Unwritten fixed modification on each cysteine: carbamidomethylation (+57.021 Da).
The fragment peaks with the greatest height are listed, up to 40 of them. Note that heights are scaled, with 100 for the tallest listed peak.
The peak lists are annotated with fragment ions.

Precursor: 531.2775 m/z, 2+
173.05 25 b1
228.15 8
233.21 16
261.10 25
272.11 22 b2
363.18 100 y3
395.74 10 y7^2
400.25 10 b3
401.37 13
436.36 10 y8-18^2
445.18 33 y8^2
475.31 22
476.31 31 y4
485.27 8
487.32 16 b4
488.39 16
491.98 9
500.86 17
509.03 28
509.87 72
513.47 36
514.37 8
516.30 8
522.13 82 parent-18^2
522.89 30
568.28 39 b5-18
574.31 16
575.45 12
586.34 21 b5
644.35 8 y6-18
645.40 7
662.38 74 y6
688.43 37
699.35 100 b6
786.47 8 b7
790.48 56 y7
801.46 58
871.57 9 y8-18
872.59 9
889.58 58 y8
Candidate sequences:
1) (carb)-EVQSVISEK	good, 90%
Mods: carbamylation on the N-terminus
Formula: C44H76N12O18
Calculated mass: 1060.5401 Da
Precursor mass error: +0.4 ppm
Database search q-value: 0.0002
From protein: Signal recognition particle receptor FtsY (ftsY, P51835)
Residues: 90-98
Taxon: Bacillus subtilis

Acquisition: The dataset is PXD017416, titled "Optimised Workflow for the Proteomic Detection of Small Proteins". Sample organism: Bacillus subtilis subsp. subtilis str. 168. The protease here was trypsin. The experiment used CID for fragmentation. Expect fragment mass errors of up to 0.5 m/z.